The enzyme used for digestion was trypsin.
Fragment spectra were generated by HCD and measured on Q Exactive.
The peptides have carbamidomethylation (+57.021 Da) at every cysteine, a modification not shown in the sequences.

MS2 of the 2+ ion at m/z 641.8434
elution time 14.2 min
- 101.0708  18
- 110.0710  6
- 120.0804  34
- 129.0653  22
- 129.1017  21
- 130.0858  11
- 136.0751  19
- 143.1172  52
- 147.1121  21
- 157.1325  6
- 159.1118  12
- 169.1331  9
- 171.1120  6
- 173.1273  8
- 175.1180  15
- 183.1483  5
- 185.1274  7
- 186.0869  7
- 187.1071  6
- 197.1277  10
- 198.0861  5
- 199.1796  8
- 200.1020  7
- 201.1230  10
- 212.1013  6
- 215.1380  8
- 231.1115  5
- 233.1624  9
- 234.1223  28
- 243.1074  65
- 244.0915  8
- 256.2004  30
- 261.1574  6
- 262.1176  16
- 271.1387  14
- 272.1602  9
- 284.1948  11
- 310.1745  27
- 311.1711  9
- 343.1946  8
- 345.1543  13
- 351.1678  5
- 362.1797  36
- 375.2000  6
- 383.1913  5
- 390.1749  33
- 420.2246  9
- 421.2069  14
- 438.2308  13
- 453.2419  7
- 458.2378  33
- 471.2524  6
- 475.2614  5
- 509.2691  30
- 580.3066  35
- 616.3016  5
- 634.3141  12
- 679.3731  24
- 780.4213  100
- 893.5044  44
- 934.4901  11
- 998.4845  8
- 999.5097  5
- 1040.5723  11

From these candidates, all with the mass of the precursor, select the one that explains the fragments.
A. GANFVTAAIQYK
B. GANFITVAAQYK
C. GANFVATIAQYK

Option: B; peptide: GANFITVAAQYK. The counts of b and y ions that match are 8 for A, 12 for B and 9 for C.

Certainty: 99%
Matched peaks: 147.1121: y1 +K | 310.1745: y2 +Y | 438.2308: y3 +Q | 509.2691: y4 +A | 580.3066: y5 +A | 679.3731: y6 +V | 780.4213: y7 +T | 893.5044: y8 +I | 1040.5723: y9 +F | 129.0653: b2 +GA | 243.1074: b3 +N | 390.1749: b4 +F | 129.1017: y1-18 | 130.0858: y1-17 | 420.2246: y3-18 | 421.2069: y3-17 | 101.0708: a2 | 362.1797: a4 | 143.1172: internal VA-28 | 171.1120: internal VA | 173.1273: internal TV-28 | 186.0869: internal AN | 197.1277: internal IT-18 | 200.1020: internal AQ | 201.1230: internal TV | 215.1380: internal IT | 233.1624: internal FI-28 | 234.1223: internal NF-28 | 261.1574: internal FI | 262.1176: internal NF | 271.1387: internal AAQ | 272.1602: internal TVA | 343.1946: internal TVAA | 375.2000: internal NFI | 120.0804: imm. F | 136.0751: imm. Y